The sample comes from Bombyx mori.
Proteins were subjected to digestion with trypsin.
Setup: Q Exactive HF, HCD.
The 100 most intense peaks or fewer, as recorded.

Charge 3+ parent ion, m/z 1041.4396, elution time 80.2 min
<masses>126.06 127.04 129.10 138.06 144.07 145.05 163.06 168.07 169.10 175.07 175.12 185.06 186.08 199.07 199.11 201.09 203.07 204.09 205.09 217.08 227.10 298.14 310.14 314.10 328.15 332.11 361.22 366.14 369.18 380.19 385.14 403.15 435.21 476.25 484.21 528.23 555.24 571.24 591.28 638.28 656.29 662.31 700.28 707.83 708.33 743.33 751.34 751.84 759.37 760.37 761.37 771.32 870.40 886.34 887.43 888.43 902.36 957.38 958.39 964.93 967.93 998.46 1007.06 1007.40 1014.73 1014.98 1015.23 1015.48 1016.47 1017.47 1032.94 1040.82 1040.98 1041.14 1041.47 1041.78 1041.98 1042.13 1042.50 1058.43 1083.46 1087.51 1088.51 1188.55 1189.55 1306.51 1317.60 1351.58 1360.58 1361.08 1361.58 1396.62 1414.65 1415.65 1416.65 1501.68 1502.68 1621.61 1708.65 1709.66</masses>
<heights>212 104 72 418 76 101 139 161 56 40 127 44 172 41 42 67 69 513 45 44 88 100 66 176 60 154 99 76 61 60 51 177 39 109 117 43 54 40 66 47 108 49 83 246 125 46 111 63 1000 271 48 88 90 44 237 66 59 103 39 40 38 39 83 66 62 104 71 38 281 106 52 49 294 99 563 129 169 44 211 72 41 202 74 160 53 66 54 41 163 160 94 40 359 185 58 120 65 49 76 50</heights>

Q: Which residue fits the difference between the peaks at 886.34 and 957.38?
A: The gap is 71.04, which matches alanine (A), residue mass 71.04.

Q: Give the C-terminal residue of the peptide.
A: It is arginine (R).

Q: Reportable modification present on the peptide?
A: No modifications to list.

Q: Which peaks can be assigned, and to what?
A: 175.12 is y1 +R | 361.22 is y3 +SV | 476.25 is y4 +D | 591.28 is y5 +D | 662.31 is y6 +A | 759.37 is y7 +P | 380.19 is y7^2 | 887.43 is y8 +Q | 1016.47 is y9 +E | 1087.51 is y10 +A | 1188.55 is y11 +T | 1317.60 is y12 +E | 1414.65 is y13 +P | 707.83 is y13^2 | 1501.68 is y14 +S | 751.34 is y14^2 | 1032.94 is y19^2 | 1083.46 is y20^2 +T | 1360.58 is y26^2 | 203.07 is b2 +DS | 332.11 is b3 +E | 403.15 is b4 +A | 571.24 is b6 +PA | 700.28 is b7 +E | 771.32 is b8 +A | 886.34 is b9 +D | 957.38 is b10 +A | 1058.43 is b11 +T | 1621.61 is b16 | 1708.65 is b17 +S | 870.40 is y8-NH3 | 435.21 is y8-H2O^2 | 998.46 is y9-H2O | 1351.58 is y26-H2O^2 | 185.06 is b2-H2O | 314.10 is b3-H2O | 385.14 is b4-H2O | 175.07 is a2 | 743.33 is a8 | 169.10 is int(AP) | 199.07 is int(SE-H2O) | 199.11 is int(PE-CO) | 201.09 is int(EA) | 217.08 is int(SE) | 227.10 is int(PE) | 298.14 is int(EAP) | 310.14 is int(PET-H2O) | 328.15 is int(PET) | 369.18 is int(EAPA) | 484.21 is int(PAEAD) | 528.23 is int(PETAE) | 555.24 is int(PAEADA) | 656.29 is int(PETAEQ) | 708.33 is y13^2 iso1 | 751.84 is y14^2 iso1 | 760.37 is y7 iso1 | 761.37 is y7 iso2 | 888.43 is y8 iso1 | 958.39 is b10 iso1 | 1017.47 is y9 iso1 | 1088.51 is y10 iso1 | 1189.55 is y11 iso1 | 1361.08 is y26^2 iso1 | 1361.58 is y26^2 iso2 | 1415.65 is y13 iso1 | 1416.65 is y13 iso2 | 1502.68 is y14 iso1 | 1709.66 is b17 iso1

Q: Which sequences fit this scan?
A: DSEAPAEADATMDTSESPETAEQPADDSVR
Confidence: 99%

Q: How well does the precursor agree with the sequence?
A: Referenced to the computed m/z of 1041.4336, the error is +5.8 ppm.

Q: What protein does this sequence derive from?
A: Uncharacterized protein (101744752, A0A8R1WGY3), residues 465 to 494.

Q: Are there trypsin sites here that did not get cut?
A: Count: 0.